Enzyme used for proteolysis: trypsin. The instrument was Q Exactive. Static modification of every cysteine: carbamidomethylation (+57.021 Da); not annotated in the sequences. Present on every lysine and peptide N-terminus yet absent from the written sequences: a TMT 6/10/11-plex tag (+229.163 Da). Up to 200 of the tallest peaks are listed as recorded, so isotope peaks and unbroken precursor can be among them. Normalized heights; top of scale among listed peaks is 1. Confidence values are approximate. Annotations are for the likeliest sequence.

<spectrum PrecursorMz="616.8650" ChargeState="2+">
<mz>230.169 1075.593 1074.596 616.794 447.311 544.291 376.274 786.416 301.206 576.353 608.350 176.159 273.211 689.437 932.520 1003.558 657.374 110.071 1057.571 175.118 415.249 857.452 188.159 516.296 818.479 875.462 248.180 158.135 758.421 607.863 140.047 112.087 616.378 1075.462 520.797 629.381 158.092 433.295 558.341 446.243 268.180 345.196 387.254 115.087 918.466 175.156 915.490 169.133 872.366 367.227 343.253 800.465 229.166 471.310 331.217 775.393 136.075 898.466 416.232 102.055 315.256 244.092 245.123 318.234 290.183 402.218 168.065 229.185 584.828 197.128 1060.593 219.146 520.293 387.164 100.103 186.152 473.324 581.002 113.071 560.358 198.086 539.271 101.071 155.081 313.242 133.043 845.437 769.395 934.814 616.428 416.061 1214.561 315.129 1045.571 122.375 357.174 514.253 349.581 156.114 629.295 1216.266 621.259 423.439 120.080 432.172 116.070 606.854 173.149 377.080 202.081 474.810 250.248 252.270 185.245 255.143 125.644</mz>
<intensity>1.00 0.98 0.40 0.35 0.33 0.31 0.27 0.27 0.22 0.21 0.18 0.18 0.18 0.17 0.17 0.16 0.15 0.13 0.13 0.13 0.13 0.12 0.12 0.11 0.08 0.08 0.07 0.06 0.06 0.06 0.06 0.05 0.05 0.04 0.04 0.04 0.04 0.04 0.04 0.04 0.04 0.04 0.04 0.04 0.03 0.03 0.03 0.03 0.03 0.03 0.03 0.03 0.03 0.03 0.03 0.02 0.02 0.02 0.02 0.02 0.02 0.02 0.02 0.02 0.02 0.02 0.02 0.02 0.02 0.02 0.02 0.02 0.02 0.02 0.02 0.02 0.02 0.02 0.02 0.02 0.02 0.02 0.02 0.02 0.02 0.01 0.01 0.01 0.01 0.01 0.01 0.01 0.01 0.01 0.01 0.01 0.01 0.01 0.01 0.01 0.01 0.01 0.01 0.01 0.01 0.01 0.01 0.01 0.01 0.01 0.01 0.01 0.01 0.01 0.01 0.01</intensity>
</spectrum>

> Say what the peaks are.
376.27 = y1; 447.31 = y2; 576.35 = y3; 689.44 = y4; 818.48 = y5; 932.52 = y6; 301.21 = b1; 415.25 = b2; 544.29 = b3; 657.37 = b4; 786.42 = b5; 857.45 = b6; 558.34 = y3-18; 800.47 = y5-18; 915.49 = y6-17; 769.40 = b5-17; 273.21 = a1; 387.25 = a2; 516.30 = a3; 629.38 = a4; 758.42 = a5; 607.86 = p-18^2; 608.35 = p-17^2; 357.17 = int. NEI; 102.06 = immonium E; 230.17 = cleaved tag

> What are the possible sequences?
ANEIEAK [99%]

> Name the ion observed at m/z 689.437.
The peak at m/z 689.437 is assigned to y4, which represents the last 4 residues (IEAK), charge 1+.